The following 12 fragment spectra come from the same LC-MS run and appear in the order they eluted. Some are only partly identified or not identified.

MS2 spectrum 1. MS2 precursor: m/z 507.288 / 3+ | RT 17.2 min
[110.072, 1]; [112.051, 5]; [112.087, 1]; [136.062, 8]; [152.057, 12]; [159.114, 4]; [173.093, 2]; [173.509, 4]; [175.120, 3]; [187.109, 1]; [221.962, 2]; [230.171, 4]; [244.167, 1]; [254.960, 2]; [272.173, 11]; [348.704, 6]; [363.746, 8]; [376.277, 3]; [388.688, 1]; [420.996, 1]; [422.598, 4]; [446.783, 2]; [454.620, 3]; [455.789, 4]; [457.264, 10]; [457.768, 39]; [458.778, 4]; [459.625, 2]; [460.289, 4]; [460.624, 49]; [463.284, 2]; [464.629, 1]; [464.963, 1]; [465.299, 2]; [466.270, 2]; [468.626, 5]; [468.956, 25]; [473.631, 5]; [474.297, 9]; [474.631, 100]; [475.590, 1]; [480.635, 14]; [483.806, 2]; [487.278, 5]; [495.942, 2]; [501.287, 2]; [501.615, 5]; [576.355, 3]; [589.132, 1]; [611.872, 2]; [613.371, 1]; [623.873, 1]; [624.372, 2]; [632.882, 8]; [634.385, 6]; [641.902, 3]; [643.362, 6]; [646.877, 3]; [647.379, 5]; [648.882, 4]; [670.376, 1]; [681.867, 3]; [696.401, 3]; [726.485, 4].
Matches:
1. [TMT6plex]-GRSPS[Phospho]PK[TMT6plex]PR, probability 0.65
2. [TMT6plex]-GRS[Phospho]PSPK[TMT6plex]PR, probability 0.30
Positional isomers that this scan does not fully resolve.
Peak assignments for the first candidate: 112.087 immonium R-NH3 | 175.120 y1 | 230.171 tag ion | 272.173 y2 | 348.704 b5-H3PO4++ | 363.746 y4++ | 388.688 b5-H2O++ | 446.783 y6-H3PO4++ | 474.631 precursor-H3PO4+++ | 501.287 precursor-H2O+++ | 501.615 precursor-NH3+++ | 696.401 b5-H3PO4 | 726.485 y4

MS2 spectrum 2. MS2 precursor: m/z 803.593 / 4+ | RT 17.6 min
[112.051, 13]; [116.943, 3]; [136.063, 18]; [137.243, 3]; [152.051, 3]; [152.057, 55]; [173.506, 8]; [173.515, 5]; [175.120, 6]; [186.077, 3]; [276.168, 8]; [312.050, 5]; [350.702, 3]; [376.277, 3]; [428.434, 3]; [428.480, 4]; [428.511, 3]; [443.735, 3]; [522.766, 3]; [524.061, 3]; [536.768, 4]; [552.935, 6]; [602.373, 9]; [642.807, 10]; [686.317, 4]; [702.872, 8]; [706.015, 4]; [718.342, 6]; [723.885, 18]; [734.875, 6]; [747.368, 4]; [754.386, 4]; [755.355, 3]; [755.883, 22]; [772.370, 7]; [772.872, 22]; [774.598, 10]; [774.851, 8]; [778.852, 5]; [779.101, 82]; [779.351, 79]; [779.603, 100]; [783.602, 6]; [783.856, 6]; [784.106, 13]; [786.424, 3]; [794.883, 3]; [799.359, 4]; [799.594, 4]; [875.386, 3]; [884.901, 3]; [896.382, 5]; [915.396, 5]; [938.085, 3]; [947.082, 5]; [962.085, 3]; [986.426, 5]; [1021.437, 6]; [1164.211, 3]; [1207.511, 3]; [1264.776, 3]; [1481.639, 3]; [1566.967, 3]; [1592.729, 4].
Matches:
1. [TMT6plex]-GGRAEGEGEPDSEREPES[Phospho]EGEPESETR, probability 0.70
2. [TMT6plex]-GGRAEGEGEPDS[Phospho]EREPESEGEPESETR, probability 0.15
Positional isomers that this scan does not fully resolve.
Peak assignments for the first candidate: 175.120 y1 | 276.168 y2 | 350.702 b5++ | 443.735 b7++ | 536.768 b9++ | 552.935 b14+++ | 642.807 b11++ | 686.317 b12++ | 718.342 y6 | 779.101 precursor-H3PO4++++ | 779.351 precursor-H3PO4++++ 13C | 779.603 precursor-H3PO4++++ 13C2 | 884.901 b15-NH3++ | 915.396 y16-H3PO4++ | 1021.437 y18-H3PO4++ | 1207.511 y22-H3PO4++

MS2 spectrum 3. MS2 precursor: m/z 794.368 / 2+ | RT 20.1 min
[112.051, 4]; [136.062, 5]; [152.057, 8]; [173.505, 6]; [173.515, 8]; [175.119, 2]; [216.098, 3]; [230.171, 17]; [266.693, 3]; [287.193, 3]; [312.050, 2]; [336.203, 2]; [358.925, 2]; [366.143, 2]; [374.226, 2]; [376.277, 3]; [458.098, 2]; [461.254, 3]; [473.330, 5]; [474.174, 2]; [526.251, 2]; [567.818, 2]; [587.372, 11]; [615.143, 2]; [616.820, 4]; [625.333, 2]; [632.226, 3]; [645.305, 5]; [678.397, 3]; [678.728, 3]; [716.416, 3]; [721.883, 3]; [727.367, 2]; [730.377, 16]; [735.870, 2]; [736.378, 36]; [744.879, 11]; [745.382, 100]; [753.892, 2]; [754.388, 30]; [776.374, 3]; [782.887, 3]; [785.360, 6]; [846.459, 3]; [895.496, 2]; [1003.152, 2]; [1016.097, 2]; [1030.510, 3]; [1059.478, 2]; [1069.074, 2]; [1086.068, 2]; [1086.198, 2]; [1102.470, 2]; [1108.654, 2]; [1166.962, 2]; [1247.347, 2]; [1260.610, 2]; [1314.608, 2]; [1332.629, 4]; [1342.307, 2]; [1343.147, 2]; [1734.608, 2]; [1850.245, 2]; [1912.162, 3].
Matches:
1. [TMT6plex]-GSSS[Phospho]DEEGGPK[TMT6plex], probability 0.95
Peak assignments: 230.171 tag ion | 287.193 b1 | 374.226 b2 | 376.277 y1 | 461.254 b3 | 473.330 y2 | 587.372 y4 | 645.305 b5-H3PO4 | 716.416 y5 | 745.382 precursor-H3PO4++ | 785.360 precursor-H2O++

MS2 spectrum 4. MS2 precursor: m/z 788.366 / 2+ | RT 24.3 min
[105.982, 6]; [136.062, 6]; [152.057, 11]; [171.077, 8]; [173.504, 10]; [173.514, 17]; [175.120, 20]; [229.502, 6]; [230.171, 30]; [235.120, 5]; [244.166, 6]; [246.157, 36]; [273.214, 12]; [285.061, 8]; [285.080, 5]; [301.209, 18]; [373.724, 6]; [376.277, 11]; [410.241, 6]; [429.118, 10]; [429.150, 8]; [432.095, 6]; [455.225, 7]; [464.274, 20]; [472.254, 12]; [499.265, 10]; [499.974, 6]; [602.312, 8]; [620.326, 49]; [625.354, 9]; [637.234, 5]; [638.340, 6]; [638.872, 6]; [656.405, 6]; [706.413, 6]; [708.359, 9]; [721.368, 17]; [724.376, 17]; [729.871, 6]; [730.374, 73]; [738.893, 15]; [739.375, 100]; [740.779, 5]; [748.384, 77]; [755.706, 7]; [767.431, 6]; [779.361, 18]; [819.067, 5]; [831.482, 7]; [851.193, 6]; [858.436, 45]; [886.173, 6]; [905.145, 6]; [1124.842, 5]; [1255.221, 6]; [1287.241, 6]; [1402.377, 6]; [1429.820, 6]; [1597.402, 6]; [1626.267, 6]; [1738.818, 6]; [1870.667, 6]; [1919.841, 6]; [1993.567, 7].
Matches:
1. [TMT6plex]-AYSS[Phospho]PSTTPEAR, probability 0.85
2. [TMT6plex]-AYS[Phospho]SPSTTPEAR, probability 0.10
Positional isomers that this scan does not fully resolve.
Peak assignments for the first candidate: 175.120 y1 | 230.171 tag ion | 246.157 y2 | 273.214 a1 | 301.209 b1 | 455.225 y4-NH3 | 464.274 b2 | 472.254 y4 | 620.326 b4-H3PO4 | 739.375 precursor-H3PO4++ | 779.361 precursor-H2O++ | 858.436 y8

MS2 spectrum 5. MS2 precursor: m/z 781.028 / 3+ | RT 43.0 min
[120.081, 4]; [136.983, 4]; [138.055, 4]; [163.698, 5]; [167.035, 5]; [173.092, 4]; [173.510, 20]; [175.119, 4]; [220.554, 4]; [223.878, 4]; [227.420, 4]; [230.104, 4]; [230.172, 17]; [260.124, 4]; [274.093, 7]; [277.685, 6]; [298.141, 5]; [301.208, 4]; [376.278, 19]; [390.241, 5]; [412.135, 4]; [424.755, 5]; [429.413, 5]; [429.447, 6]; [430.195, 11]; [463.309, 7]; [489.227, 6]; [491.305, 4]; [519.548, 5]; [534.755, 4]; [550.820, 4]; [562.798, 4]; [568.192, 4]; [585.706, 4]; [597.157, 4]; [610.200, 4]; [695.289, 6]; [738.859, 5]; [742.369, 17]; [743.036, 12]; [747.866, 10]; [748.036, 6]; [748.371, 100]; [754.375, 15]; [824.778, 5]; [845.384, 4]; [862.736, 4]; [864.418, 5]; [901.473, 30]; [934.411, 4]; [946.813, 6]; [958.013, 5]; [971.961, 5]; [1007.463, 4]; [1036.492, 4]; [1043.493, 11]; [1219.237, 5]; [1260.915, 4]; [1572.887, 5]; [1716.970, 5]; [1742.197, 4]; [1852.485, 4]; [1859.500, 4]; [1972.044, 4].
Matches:
1. [TMT6plex]-APRPQS[Phospho]EESWDEEDK[TMT6plex], probability 0.55
2. [TMT6plex]-APRPQSEES[Phospho]WDEEDK[TMT6plex], probability 0.40
Positional isomers that this scan does not fully resolve.
Peak assignments for the first candidate: 230.172 tag ion | 277.685 b3++ | 301.208 b1 | 376.278 y1 | 390.241 b5++ | 424.755 b6-H3PO4++ | 491.305 y2 | 747.866 b11-H3PO4++ | 748.371 precursor-H3PO4+++ | 845.384 y12-H3PO4++ | 864.418 y5 | 971.961 y14-H3PO4++

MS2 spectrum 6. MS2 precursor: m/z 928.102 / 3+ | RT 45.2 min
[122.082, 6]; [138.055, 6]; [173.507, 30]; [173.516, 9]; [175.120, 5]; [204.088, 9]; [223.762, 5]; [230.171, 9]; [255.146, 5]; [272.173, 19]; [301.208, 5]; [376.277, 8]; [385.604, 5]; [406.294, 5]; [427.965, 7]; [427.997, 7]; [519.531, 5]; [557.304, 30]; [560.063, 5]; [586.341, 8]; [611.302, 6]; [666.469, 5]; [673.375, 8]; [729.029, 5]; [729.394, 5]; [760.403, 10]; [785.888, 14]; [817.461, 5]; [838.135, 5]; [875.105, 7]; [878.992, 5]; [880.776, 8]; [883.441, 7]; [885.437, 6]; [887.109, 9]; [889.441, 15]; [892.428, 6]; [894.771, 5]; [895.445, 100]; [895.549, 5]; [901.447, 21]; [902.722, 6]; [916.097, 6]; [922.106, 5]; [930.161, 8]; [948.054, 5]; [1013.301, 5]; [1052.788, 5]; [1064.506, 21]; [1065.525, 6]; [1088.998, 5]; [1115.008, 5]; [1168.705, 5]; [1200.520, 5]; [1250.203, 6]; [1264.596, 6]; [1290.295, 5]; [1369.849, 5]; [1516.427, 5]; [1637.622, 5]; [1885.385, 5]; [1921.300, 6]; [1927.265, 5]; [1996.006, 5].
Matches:
1. [TMT6plex]-AGVESSPAADTTELSPC[Carbamidomethyl]RS[Phospho]PSTPR, probability 0.70
2. [TMT6plex]-AGVESSPAADTTELS[Phospho]PC[Carbamidomethyl]RSPSTPR, probability 0.15
Positional isomers that this scan does not fully resolve.
Peak assignments for the first candidate: 175.120 y1 | 230.171 tag ion | 255.146 y2-NH3 | 272.173 y2 | 301.208 b1 | 557.304 y5 | 586.341 b4 | 673.375 b5 | 760.403 b6 | 785.888 y14-H3PO4++ | 895.445 precursor-H3PO4+++ | 922.106 precursor-H2O+++ | 1064.506 b19-H3PO4++

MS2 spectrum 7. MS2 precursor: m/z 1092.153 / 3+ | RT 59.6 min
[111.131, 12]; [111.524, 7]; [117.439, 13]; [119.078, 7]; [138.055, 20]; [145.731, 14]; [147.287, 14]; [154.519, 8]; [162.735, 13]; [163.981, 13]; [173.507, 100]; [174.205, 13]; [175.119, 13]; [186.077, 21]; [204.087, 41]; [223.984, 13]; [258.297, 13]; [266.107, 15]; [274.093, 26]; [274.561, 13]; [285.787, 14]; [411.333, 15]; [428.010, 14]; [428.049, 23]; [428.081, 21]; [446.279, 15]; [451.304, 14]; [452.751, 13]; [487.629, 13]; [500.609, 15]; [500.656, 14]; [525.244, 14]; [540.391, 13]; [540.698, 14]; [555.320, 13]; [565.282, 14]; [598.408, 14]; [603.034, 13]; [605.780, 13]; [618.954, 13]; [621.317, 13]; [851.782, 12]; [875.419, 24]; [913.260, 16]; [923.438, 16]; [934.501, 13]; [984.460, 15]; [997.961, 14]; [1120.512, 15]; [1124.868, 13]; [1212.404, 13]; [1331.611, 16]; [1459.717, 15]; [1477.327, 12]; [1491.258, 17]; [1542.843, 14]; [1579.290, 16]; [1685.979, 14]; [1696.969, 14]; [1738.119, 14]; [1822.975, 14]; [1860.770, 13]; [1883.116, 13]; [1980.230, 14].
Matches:
1. [TMT6plex]-GYDSGPEGGAAAS[Phospho]PPPDAELAAC[Carbamidomethyl]HPAAWSR, probability 0.60
Peak assignments: 175.119 y1 | 565.282 b3 | 923.438 y17++ | 1120.512 b10 | 1331.611 b13-H3PO4

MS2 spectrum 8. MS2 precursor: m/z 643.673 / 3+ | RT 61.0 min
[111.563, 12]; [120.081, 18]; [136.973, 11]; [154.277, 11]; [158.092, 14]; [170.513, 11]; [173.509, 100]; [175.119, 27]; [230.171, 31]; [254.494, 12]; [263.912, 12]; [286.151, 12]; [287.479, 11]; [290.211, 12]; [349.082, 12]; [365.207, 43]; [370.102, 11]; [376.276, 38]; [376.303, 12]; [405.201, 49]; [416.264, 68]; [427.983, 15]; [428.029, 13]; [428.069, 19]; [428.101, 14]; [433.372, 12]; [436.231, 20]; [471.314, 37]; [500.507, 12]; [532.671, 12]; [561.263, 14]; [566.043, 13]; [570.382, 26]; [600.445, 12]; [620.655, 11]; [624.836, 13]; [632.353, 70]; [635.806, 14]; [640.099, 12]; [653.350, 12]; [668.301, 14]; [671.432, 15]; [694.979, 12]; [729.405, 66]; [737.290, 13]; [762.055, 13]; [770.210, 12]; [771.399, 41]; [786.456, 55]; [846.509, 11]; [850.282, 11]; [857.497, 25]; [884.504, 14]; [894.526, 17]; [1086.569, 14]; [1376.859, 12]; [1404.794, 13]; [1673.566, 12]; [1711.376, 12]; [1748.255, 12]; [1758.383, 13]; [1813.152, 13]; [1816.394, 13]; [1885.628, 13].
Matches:
1. [TMT6plex]-IQVTDANDNPPVFNR, probability 0.99
Peak assignments: 120.081 immonium F | 158.092 y1-NH3 | 175.119 y1 | 230.171 tag ion | 365.207 y6++ | 436.231 y3 | 471.314 b2 | 570.382 b3 | 632.353 y5 | 671.432 b4 | 729.405 y6 | 786.456 b5 | 857.497 b6 | 1086.569 b8

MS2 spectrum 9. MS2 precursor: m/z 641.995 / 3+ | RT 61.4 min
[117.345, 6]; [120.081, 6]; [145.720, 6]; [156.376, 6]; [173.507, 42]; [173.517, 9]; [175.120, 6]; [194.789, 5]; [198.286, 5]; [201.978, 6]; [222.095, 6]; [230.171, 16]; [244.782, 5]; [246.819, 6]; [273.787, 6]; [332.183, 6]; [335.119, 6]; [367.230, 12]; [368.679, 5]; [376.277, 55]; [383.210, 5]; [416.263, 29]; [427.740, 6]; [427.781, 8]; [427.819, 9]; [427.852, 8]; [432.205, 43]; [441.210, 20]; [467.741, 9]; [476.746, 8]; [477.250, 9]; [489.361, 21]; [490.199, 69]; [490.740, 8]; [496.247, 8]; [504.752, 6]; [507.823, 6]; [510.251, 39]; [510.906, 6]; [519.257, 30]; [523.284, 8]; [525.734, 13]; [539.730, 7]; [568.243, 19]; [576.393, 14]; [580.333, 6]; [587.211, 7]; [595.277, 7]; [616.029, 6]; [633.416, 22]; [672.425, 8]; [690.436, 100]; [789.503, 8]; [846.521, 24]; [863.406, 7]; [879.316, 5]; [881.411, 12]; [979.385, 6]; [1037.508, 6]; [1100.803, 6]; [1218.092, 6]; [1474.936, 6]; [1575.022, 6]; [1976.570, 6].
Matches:
1. [TMT6plex]-HSS[Phospho]WGDVGVGGSLK[TMT6plex], probability 0.55
2. [TMT6plex]-HS[Phospho]SWGDVGVGGSLK[TMT6plex], probability 0.40
Positional isomers that this scan does not fully resolve.
Peak assignments for the first candidate: 230.171 tag ion | 367.230 b1 | 376.277 y1 | 441.210 b6-H3PO4++ | 489.361 y2 | 490.199 b6++ | 490.740 b7-H3PO4++ | 519.257 b8-H3PO4++ | 523.284 b3-H3PO4 | 539.730 b7++ | 568.243 b8++ | 576.393 y3 | 633.416 y4 | 672.425 y5-H2O | 690.436 y5 | 789.503 y6 | 846.521 y7 | 881.411 b6-H3PO4 | 979.385 b6 | 1037.508 b8-H3PO4

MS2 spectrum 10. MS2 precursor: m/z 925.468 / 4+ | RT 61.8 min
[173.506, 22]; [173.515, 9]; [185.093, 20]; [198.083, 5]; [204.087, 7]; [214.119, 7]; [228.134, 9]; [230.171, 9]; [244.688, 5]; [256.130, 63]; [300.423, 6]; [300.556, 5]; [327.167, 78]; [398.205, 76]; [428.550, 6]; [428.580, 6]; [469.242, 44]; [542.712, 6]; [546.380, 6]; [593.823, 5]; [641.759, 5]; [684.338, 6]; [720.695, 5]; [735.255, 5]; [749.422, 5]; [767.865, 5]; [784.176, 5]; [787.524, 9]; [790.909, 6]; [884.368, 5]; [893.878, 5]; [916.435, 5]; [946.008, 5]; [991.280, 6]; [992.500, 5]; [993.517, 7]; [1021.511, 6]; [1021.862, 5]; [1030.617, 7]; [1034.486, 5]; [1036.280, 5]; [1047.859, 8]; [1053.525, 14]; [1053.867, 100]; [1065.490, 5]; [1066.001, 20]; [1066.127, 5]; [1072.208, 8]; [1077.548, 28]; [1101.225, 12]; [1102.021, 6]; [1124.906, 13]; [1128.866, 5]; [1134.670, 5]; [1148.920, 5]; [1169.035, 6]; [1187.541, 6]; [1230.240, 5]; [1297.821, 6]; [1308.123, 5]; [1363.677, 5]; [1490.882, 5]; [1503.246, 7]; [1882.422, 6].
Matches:
1. [Acetyl]-AAAAAAAPSGGGGGGEEERLEEK[TMT6plex]SEDQDLQGLK[TMT6plex], probability 0.90
Peak assignments: 185.093 b2 | 214.119 internal AAA | 228.134 a3 | 230.171 tag ion | 256.130 b3 | 327.167 b4 | 398.205 b5 | 469.242 b6 | 546.380 y3 | 749.422 y15+++ | 787.524 y5 | 992.500 y24+++ | 1021.511 y25+++ | 1030.617 y7 | 1053.867 y26+++ | 1077.548 y27+++ | 1101.225 y28+++ | 1124.906 y29+++

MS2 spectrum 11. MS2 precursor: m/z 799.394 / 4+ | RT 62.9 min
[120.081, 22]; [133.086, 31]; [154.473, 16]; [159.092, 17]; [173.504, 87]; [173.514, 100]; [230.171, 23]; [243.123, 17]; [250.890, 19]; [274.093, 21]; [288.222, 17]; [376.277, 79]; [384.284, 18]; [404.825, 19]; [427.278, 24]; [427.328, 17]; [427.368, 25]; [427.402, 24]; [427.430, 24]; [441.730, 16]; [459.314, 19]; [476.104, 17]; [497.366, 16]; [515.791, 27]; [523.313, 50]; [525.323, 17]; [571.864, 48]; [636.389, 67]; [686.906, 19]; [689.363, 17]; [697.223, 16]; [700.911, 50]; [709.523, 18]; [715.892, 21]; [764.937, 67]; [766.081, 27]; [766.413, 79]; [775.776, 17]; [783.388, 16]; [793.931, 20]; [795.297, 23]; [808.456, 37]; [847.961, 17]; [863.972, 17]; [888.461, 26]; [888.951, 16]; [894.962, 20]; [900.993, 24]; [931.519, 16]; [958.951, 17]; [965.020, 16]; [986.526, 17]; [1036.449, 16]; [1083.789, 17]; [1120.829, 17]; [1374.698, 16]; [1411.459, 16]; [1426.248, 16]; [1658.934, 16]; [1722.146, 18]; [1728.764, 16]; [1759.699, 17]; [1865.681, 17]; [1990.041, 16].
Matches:
1. [TMT6plex]-K[TMT6plex]IAELEEEQSQGSTTNS[Phospho]DWM[Oxidation]K[TMT6plex], probability 0.50
2. [TMT6plex]-K[TMT6plex]IAELEEEQSQGS[Phospho]TTNSDWM[Oxidation]K[TMT6plex], probability 0.15
3. [TMT6plex]-K[TMT6plex]IAELEEEQSQGSTT[Phospho]NSDWM[Oxidation]K[TMT6plex], probability 0.10
4. [TMT6plex]-K[TMT6plex]IAELEEEQSQGST[Phospho]TNSDWM[Oxidation]K[TMT6plex], probability 0.10
Positional isomers that this scan does not fully resolve.
Peak assignments for the first candidate: 159.092 immonium W | 230.171 tag ion | 376.277 y1 | 459.314 y2-CH4SO | 523.313 y2 | 571.864 b6++ | 636.389 b7++ | 700.911 b8++ | 764.937 b9++ | 808.456 b10++ | 863.972 b11-NH3++ | 900.993 b12++ | 986.526 b14-NH3++

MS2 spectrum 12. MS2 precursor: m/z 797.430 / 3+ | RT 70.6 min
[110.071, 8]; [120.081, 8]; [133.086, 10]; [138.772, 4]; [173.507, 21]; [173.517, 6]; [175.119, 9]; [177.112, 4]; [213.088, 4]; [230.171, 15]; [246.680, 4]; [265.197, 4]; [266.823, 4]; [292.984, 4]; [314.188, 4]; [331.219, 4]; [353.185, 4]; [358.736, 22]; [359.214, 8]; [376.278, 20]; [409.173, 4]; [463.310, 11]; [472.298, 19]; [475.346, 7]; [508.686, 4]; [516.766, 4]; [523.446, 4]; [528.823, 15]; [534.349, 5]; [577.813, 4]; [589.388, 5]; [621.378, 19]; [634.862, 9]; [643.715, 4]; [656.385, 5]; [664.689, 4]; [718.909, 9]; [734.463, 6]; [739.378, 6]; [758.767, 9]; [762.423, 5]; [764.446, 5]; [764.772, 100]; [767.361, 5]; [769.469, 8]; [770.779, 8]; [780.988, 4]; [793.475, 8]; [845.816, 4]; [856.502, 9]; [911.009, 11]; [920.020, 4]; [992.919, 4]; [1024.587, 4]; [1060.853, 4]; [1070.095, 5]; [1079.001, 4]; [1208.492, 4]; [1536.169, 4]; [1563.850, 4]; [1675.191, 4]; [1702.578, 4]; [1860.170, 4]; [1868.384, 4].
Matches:
1. [TMT6plex]-ELPSLSPAPDTGLS[Phospho]PSK[TMT6plex]R, probability 0.85
2. [TMT6plex]-ELPSLSPAPDT[Phospho]GLSPSK[TMT6plex]R, probability 0.10
Positional isomers that this scan does not fully resolve.
Peak assignments for the first candidate: 175.119 y1 | 213.088 internal PD | 230.171 tag ion | 331.219 a1 | 353.185 internal SPAP | 358.736 y4++ | 359.214 b1 | 472.298 b2 | 528.823 y8-H3PO4++ | 577.813 y8++ | 634.862 y10-H3PO4++ | 656.385 b4 | 718.909 y12-H3PO4++ | 762.423 y13-H3PO4++ | 764.772 precursor-H3PO4+++ | 769.469 b5 | 856.502 b6 | 911.009 y16-H3PO4++ | 1024.587 b8

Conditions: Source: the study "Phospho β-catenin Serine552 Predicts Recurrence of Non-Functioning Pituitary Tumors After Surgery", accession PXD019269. Species of origin: Homo sapiens. Phosphoproteomic comparison of non-functioning pituitary neuroendocrine tumours grouped as non-invasive/non-recurrent, invasive and recurrent, aiming to find phosphorylation markers of recurrence after surgery. Tumour lysates were pooled per subgroup, TMT 4-plex labelled, combined, fractionated into 12 fractions and each fraction run in duplicate. Sample conditions: material: pituitary tumour tissue; clinical group: non-functioning pituitary tumour; extract: TiO2 phosphopeptide enrichment; tmt channels: non-invasive/non-recurrent (126), invasive (127, 129), recurrent (130); fraction: bRPLC fraction 5. The peptides result from digestion with trypsin. Spectra were recorded on LTQ Orbitrap using HCD fragmentation.